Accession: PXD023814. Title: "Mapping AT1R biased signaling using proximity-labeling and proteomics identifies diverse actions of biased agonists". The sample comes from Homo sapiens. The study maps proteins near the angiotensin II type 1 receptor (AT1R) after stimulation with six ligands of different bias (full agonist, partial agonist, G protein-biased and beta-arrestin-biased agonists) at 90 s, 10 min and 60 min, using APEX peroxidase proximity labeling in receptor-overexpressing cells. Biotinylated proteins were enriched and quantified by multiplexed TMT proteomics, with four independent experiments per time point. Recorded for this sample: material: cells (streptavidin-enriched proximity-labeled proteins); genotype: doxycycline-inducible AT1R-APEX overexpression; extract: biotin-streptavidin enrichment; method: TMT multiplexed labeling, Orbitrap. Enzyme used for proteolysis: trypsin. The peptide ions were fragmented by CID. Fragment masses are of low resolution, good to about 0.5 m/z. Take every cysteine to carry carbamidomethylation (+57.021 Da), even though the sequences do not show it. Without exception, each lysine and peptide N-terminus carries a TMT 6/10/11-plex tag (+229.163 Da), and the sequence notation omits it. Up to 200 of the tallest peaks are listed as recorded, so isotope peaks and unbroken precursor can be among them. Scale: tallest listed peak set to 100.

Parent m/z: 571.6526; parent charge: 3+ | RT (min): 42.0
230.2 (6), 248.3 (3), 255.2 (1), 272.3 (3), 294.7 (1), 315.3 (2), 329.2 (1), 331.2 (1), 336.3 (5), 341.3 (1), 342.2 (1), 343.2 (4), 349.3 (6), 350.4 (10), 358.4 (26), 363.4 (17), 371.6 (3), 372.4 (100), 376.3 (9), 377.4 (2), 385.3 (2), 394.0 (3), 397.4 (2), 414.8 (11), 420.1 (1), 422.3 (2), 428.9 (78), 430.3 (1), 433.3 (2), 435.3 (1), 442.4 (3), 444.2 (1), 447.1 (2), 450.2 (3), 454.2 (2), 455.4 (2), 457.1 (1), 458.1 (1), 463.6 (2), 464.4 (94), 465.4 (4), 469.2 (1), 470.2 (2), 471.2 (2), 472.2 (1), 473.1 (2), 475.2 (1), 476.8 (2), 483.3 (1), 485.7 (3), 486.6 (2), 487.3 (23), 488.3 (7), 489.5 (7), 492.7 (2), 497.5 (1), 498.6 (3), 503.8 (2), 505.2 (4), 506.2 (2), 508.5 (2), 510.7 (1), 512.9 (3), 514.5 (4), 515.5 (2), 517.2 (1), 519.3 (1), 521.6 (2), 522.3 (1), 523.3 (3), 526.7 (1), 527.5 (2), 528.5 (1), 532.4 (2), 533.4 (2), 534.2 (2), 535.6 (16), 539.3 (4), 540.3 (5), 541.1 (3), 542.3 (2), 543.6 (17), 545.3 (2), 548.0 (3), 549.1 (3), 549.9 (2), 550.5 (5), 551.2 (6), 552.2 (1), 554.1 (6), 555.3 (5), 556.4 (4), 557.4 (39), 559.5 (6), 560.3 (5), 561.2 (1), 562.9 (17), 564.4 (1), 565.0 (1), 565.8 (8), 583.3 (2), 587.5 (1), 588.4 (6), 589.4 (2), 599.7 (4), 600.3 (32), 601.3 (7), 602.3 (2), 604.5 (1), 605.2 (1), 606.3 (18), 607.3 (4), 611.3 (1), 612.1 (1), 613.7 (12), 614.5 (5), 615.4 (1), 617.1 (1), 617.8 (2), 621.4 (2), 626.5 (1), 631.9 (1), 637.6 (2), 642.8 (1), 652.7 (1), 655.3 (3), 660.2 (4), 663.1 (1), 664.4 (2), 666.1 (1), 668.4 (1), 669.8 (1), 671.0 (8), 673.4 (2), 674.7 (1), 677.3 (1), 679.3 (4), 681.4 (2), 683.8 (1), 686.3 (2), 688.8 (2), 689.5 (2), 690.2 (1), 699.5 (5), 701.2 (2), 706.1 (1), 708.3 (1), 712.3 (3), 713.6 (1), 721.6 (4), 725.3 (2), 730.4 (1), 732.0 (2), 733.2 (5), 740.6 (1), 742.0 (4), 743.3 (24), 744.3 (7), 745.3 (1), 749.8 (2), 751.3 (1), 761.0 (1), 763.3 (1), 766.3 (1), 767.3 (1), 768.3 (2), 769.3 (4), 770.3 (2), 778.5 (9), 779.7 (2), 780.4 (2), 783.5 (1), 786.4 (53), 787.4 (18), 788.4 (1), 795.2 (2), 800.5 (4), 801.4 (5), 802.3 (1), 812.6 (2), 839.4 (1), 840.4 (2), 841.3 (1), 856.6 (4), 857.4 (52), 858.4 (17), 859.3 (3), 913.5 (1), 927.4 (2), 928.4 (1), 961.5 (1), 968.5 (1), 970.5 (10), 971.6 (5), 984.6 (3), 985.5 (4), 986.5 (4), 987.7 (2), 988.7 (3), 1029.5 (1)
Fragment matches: b(4)++ 372.4, b(6)++ 464.4, b(5)++ or y(7)++ 428.9, y(6)+ 786.4, y(7)+ 857.4, b(7)++ 557.4, y(5)+ 600.3, b(1)+ 358.4, b(4)+ 743.3, y(4)+ 487.3, b(3)+ 606.3, y(6)+ isotope 787.4, y(7)+ isotope 858.4, b(8)++ 613.7, y(8)+ 970.5, parent-H2O+++ 565.8, b(9)++ 671.0, b(4)+ isotope 744.3, y(5)+ isotope 601.3, b(3)-H2O+ 588.4, y(8)+ isotope 971.6, b(2)+ 505.2, b(3)+ isotope 607.3
Match: QFTHLAWINTPR
Certainty: confident
PTMs: only the fixed ones
Chemical formula: C77[13C]4H122N21[15N]O19
Mass error: -0.1 ppm
Share of listed intensity explained: 56%
Bonds covered: 9 of 11
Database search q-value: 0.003
Precursor neutral mass: 1711.936 Da
Specificity: one end was not made by the enzyme